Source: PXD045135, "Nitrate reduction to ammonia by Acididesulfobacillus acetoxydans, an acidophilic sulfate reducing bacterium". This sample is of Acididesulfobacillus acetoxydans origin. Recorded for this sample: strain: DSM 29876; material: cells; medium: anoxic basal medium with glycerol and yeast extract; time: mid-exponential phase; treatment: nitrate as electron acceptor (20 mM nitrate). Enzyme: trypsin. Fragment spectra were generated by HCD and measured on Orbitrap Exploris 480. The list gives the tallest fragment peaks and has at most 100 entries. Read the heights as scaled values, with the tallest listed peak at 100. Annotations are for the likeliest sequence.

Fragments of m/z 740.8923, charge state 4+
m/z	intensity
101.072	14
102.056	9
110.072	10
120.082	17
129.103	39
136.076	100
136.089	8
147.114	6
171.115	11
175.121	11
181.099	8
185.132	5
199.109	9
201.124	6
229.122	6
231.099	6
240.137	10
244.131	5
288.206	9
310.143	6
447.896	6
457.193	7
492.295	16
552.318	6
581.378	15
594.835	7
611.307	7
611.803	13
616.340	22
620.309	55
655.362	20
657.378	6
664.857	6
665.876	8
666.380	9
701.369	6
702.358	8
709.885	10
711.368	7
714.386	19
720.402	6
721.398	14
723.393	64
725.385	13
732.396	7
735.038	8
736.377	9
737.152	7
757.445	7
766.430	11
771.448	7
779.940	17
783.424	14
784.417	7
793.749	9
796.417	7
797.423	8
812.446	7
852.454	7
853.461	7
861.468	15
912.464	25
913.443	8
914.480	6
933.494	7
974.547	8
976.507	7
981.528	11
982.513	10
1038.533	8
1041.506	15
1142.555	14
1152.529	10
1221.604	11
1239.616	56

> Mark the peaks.
175.121: y1; 288.206: y2; 492.295: y4; 655.362: y5; 783.424: y6; 912.464: y7; 1041.506: y8; 1142.555: y9; 1239.616: y10; 620.309: y10(2+); 721.398: b6; 552.318: b10(2+); 616.340: b11(2+); 665.876: b12(2+); 723.393: b13(2+); 779.940: b14(2+); 861.468: b15(2+); 1221.604: y10-H2O; 611.307: y10-H2O(2+); 611.803: y10-NH3(2+); 240.137: b2-H2O; 657.378: b12-NH3(2+); 714.386: b13-H2O(2+); 852.454: b15-H2O(2+); 102.056: a1; 736.377: precursor-H2O(4+); 171.115: internal-PT-CO; 181.099: internal-PT-H2O; 199.109: internal-PT; 201.124: internal-DL-CO; 229.122: internal-DL; 231.099: internal-TE; 457.193: internal-PTEE; 101.072: Imm-Q; 110.072: Imm-H; 120.082: Imm-F; 136.076: Imm-Y; 666.380: b12(2+) M+1

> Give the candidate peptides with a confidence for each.
EKLVNHPLTAQVDLYPTEEQYGFLR [0.95]

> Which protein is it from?
Isoleucine--tRNA ligase (ileS, A0A8S0W560), residues 820 to 844.

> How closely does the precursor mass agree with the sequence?
Error in ppm: +10.8 (calculated m/z 740.8843).

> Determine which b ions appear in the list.
b6, b10, b11, b12, b13, b14 and b15.

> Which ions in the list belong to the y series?
y1, y2, y4, y5, y6, y7, y8, y9 and y10.